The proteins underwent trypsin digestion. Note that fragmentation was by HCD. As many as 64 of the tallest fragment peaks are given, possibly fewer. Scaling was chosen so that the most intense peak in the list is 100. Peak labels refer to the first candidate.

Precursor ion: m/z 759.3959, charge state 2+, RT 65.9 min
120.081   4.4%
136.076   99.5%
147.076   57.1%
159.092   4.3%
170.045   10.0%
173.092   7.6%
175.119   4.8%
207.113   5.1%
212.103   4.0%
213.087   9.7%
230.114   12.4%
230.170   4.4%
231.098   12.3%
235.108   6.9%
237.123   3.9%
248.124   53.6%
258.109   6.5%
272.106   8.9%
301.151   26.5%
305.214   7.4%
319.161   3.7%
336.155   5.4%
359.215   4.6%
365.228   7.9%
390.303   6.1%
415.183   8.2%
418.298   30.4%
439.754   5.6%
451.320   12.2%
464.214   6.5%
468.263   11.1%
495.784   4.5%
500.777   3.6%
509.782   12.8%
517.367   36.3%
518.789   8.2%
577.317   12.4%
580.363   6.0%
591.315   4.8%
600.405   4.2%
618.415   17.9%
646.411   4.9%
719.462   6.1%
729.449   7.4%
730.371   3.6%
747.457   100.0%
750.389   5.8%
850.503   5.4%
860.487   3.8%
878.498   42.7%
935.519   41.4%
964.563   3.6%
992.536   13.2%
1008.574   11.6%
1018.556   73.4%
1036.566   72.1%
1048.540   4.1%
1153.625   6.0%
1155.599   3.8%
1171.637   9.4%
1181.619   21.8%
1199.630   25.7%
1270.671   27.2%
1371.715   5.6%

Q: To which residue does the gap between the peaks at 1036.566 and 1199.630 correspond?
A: Taking the difference yields 163.064, in agreement with tyrosine (Y), residue mass 163.063.

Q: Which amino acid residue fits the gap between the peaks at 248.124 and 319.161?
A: For a gap of 71.037, the match is alanine (A), with residue mass 71.037.

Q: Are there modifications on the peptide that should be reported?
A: Yes. Modification(s): a TMTpro tag on the N-terminus.

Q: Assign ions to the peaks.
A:
* 747.457 = b4
* 136.076 = immonium Y
* 1018.556 = b7-18
* 1036.566 = b7
* 147.076 = y1
* 248.124 = y2
* 878.498 = b5
* 935.519 = b6
* 517.367 = b2
* 418.298 = b1
* 1270.671 = b9
* 301.151 = y3-18
* 1199.630 = b8
* 1181.619 = b8-18
* 618.415 = b3
* 230.114 = y2-18
* 231.098 = y2-17
* 1008.574 = a7
* 1171.637 = a8
* 173.092 = internal AT
* 305.214 = cleaved tag
* 729.449 = b4-18
* 235.108 = internal YA
* 464.214 = y4-18
* 390.303 = a1
* 719.462 = a4
* 750.389 = parent-18^2+
* 1371.715 = b10
* 336.155 = internal TYA
* 850.503 = a5
* 207.113 = internal YA-28
* 600.405 = b3-18
* 860.487 = b5-18
* 319.161 = y3

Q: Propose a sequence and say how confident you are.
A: [TMTpro]-LVTEMGTYATQ (confidence 0.99)

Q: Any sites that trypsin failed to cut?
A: Count: 0.